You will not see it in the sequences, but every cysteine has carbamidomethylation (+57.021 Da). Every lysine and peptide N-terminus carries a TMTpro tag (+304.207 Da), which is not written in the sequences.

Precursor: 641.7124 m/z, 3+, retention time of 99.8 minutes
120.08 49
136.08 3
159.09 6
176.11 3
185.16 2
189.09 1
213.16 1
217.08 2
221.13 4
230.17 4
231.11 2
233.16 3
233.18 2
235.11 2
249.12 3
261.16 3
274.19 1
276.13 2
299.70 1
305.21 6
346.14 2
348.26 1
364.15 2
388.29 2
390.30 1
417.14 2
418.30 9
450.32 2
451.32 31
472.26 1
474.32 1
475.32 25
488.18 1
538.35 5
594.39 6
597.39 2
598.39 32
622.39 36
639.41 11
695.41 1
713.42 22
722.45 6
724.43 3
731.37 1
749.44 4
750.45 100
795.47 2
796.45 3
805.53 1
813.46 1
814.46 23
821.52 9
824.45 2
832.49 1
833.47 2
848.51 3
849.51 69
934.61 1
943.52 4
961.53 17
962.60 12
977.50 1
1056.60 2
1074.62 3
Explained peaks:
451.32: y1 +K
598.39: y2 +F
299.70: y2++
713.42: y3 +D
814.46: y4 +T
961.53: y5 +F
1074.62: y6 +I
418.30: b1 +L
475.32: b2 +G
622.39: b3 +F
750.45: b4 +Q
849.51: b5 +V
962.60: b6 +I
695.41: y3-H2O
796.45: y4-H2O
943.52: y5-H2O
472.26: y5-H2O++
1056.60: y6-H2O
832.49: b5-NH3
390.30: a1
594.39: a3
722.45: a4
821.52: a5
934.61: a6
185.16: internal-VI-CO
189.09: internal-TD-CO
213.16: internal-VI
217.08: internal-TD
221.13: internal-FT-CO
231.11: internal-FT-H2O
233.16: internal-IF-CO
249.12: internal-FT
261.16: internal-IF
276.13: internal-FQ
346.14: internal-FTD-H2O
364.15: internal-FTD
120.08: F immonium
305.21: tag ion
Candidate: LGFQVIFTDFK - firm
Mods: only the fixed ones
Chemical formula: C81[13C]14H145N15[15N]4O22
Explained intensity: 88%
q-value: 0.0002
Residues the ladder does not order: none

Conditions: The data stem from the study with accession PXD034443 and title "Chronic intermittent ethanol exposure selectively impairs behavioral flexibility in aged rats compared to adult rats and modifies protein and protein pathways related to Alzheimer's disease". Source organism: Rattus norvegicus. Conditions of this sample: material: hippocampus; time: young adult (8 weeks old at start); tmt mix: ethanol gavage and water gavage rats; fraction: 22. Proteins were digested with trypsin. Analysis was carried out on Q Exactive HF.